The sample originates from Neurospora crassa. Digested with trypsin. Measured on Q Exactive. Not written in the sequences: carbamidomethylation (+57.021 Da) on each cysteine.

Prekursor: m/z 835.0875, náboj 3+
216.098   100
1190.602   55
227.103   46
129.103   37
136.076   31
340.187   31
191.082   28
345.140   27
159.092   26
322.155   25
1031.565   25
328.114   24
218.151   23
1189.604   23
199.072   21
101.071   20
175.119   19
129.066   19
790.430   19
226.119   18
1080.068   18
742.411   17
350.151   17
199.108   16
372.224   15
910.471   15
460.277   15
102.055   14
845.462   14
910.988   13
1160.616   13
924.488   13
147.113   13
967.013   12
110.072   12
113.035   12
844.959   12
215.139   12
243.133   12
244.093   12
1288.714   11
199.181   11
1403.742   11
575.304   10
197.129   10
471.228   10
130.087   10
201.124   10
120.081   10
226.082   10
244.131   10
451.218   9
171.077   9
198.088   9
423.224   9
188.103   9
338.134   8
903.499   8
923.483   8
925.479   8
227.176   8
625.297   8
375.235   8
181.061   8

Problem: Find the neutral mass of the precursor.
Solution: Evaluating 3 × (m/z − 1.00728) gives 2502.241 Da.

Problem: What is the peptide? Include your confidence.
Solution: {"TNEPEIMATIDKEGAISKDLEAK": "firm"}

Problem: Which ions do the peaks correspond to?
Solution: 147.113 = y1, 218.151 = y2, 460.277 = y4, 575.304 = y5, 790.430 = y7, 1031.565 = y10, 1160.616 = y11, 1288.714 = y12, 1403.742 = y13, 844.959 = y16(2+), 910.471 = y17(2+), 967.013 = y18(2+), 1080.068 = y20(2+), 216.098 = b2, 345.140 = b3, 129.103 = y1-H2O, 130.087 = y1-NH3, 201.124 = y2-NH3, 198.088 = b2-H2O, 199.072 = b2-NH3, 328.114 = b3-NH3, 188.103 = a2, 340.187 = int(PEI), 471.228 = int(PEIM), 102.055 = imm. E, 845.462 = y16(2+) iso1